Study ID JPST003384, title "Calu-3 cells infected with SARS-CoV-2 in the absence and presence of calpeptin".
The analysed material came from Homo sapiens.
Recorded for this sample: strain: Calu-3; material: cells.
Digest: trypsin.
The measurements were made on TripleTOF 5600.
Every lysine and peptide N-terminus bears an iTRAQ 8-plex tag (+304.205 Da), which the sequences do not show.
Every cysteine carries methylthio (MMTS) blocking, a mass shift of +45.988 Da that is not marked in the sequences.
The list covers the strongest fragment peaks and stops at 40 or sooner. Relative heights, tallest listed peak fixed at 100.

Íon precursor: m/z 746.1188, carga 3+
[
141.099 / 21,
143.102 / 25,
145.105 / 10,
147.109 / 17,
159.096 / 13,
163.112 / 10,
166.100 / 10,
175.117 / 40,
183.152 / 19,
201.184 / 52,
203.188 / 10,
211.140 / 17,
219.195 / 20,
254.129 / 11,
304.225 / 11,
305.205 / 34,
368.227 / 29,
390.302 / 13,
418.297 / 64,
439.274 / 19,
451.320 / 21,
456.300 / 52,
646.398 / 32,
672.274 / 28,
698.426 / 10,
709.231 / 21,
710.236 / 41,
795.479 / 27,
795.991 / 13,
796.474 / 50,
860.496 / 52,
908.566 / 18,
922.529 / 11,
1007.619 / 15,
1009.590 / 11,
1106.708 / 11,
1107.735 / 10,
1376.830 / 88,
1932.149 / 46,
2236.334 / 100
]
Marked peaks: y1 at 175.117; y4 at 456.300; y6 at 698.426; y7 at 795.479; y8 at 908.566; y9 at 1007.619; y10 at 1106.708; y12 at 1376.830; b1 at 418.297; b3 at 646.398; b5 at 860.496; y3-NH3 at 368.227; y4-NH3 at 439.274; b15-NH3 at 1932.149; a1 at 390.302; precursor at 2236.334
Candidates, best first: {"LLDVDNRVVLPIEAPIR": "very high, 99%"}
Error: +3.9 ppm
Cleavages seen: 10 of 16
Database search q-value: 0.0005
Protein match: Cytochrome c oxidase subunit 2 (MT-CO2, P00403)
Protein's organism: Homo sapiens
Order taken from the database: L2-D3, V4-D5, N6-R7, I12-E13, A14-I16